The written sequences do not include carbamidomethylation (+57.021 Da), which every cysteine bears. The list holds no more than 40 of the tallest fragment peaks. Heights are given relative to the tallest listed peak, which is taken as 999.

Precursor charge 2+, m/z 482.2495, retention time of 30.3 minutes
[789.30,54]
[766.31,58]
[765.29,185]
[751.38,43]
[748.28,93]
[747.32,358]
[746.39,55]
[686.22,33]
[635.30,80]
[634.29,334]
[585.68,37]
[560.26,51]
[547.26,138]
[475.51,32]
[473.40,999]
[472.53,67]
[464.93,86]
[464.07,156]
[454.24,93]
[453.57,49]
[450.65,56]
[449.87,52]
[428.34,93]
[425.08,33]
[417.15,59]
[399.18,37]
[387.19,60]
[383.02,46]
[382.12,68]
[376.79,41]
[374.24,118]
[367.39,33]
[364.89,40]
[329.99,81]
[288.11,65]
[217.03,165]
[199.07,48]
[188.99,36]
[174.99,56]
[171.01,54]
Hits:
1) TDLSCVIR 0.99
Theoretical neutral mass: 962.4855 Da; Precursor mass error: -1.1 ppm; Explained intensity: 66%; Neutral mass: 962.484 Da; Specificity: one end was not made by the enzyme; Residues the ladder does not order: T1-D2
Interpreted peaks: 473.40 is precursor-18^2 | 747.32 is y6 | 634.29 is y5 | 217.03 is b2 | 547.26 is y4 | 374.24 is y6^2 | 748.28 is y6+i | 329.99 is b3 | 635.30 is y5+i | 288.11 is y2 | 387.19 is y3 | 417.15 is b4 | 174.99 is y1 | 789.30 is b7 | 199.07 is b2-18 | 399.18 is b4-18 | 188.99 is a2

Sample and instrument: Experimental condition: run type: standard; material: synthetic tryptic peptide pool. Spectra from Orbitrap Fusion ETD, fragmentation method CID. MS2 resolution: low (0.5 m/z tolerance). No biological sample was used; the peptides were synthesised.